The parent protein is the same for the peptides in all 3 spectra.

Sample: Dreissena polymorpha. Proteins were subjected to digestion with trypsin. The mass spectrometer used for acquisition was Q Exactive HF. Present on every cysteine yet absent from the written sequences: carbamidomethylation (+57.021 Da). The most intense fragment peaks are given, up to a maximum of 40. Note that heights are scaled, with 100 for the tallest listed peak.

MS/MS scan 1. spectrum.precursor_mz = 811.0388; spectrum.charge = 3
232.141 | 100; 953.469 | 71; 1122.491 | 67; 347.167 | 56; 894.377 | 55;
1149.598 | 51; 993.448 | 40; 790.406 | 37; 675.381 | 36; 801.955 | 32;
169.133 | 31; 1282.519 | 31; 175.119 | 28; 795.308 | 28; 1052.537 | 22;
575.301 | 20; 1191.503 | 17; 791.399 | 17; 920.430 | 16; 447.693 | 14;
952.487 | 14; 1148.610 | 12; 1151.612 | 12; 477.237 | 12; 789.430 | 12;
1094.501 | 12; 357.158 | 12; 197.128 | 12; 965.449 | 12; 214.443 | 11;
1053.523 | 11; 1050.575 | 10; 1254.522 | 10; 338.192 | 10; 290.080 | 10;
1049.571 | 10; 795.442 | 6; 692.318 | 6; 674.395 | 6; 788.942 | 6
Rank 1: SDFRCEVVECPVYDSLKN[+0.9840]GR, probability 99%
What each peak is: PV-CO internal at 169.133; y1 at 175.119; PV internal at 197.128; y2 at 232.141; CE internal at 290.080; y6²⁺ at 338.192; y3 at 347.167; CPV internal at 357.158; b7²⁺ at 447.693; y8²⁺ at 477.237; y10²⁺ at 575.301; y6 at 675.381; y7 at 790.406; b6 at 795.308; b7 at 894.377; y8 at 953.469; a8 at 965.449; b8 at 993.448; y9 at 1052.537; a9 at 1094.501; b9 at 1122.491; y10 at 1149.598; a10 at 1254.522; b10 at 1282.519

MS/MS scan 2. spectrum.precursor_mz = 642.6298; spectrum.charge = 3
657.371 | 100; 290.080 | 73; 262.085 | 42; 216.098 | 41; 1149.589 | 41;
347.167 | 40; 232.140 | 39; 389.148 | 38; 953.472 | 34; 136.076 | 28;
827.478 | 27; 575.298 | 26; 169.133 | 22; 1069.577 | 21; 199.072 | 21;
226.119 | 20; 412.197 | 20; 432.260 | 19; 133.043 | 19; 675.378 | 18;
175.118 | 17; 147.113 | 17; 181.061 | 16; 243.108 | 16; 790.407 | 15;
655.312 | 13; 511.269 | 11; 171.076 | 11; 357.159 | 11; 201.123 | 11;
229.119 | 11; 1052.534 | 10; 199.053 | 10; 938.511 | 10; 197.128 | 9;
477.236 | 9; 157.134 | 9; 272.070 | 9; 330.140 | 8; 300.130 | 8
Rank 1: CEVVECPVYDSLKN[+0.9840]GR, probability 99%
What each peak is: a1 at 133.043; immonium Y at 136.076; PV-CO internal at 169.133; y1 at 175.118; PV internal at 197.128; SL internal at 201.123; EV internal at 229.119; y2 at 232.140; a2 at 262.085; b2-H2O at 272.070; b2 at 290.080; y3-NH3 at 330.140; y3 at 347.167; CPV internal at 357.159; b3 at 389.148; y8²⁺ at 477.236; y10²⁺ at 575.298; y11²⁺ at 655.312; y6-H2O at 657.371; y6 at 675.378; y7 at 790.407; y8 at 953.472; y9 at 1052.534; y10 at 1149.589

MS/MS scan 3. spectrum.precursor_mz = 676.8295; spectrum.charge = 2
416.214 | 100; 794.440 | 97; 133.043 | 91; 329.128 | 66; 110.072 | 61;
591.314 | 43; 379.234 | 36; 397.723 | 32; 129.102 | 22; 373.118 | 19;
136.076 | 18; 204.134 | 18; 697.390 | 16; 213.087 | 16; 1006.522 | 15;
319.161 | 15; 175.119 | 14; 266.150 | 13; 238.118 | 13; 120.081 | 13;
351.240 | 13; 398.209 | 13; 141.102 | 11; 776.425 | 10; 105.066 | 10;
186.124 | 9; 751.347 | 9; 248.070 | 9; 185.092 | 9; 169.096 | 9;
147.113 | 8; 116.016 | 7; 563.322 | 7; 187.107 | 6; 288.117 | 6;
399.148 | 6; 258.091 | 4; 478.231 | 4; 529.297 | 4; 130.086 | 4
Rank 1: VSCPDPPAIPN[+0.9840]GK, probability 99%
What each peak is: y1-H2O at 129.102; y1-NH3 at 130.086; immonium C(cam) at 133.043; y1 at 147.113; b2-H2O at 169.096; PD-CO internal at 185.092; y2-H2O at 186.124; b2 at 187.107; y2 at 204.134; PD internal at 213.087; SC internal at 248.070; CP internal at 258.091; PPA internal at 266.150; y3 at 319.161; b3-H2O at 329.128; CPD internal at 373.118; PPAI internal at 379.234; y8²⁺ at 397.723; y4 at 416.214; PDPPA internal at 478.231; y5 at 529.297; PDPPAI internal at 591.314; y7 at 697.390; y8 at 794.440; y10 at 1006.522

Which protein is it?
Sushi, von Willebrand factor type A, EGF and pentraxin domain-containing protein 1 (DPMN_082738, A0A9D3Y9T2).